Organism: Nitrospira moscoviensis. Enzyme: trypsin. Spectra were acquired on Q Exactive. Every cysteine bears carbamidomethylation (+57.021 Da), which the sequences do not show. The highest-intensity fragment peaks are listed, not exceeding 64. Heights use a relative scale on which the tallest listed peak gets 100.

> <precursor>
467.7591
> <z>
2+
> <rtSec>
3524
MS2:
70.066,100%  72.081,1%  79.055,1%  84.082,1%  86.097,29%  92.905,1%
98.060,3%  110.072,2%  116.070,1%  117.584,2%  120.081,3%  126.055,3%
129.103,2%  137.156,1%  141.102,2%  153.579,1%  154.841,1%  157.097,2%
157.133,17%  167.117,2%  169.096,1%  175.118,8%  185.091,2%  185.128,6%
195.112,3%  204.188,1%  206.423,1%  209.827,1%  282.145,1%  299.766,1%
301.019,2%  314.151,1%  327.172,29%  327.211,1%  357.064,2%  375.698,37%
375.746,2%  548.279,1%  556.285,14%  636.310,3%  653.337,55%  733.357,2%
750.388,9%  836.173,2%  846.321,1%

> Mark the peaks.
175.118 (y(1) +R) | 556.285 (y(4) +SFF) | 653.337 (y(5) +P) | 327.172 (y(5)^2+) | 750.388 (y(6) +P) | 375.698 (y(6)^2+) | 185.128 (b(2) +LA) | 636.310 (y(5)-17) | 733.357 (y(6)-17) | 167.117 (b(2)-18) | 157.133 (a(2)) | 141.102 (int(AP-28)) | 157.097 (int(PS-28)) | 169.096 (int(AP)) | 185.091 (int(PS)) | 195.112 (int(PP)) | 282.145 (int(PPS)) | 70.066 (immonium P) | 86.097 (immonium L/I) | 120.081 (immonium F)

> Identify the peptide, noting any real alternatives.
LAPPSFFR (confident)

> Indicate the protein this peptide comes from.
Uncharacterized protein (NITMOv2_3138, A0A0K2GG02), residues 73 to 80.

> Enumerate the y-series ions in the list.
y1, y4, y5 and y6.

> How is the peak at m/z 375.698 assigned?
The peak at m/z 375.698 is assigned to y(6)^2+, which represents the last 6 residues (PPSFFR), charge 2+.

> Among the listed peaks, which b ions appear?
b2.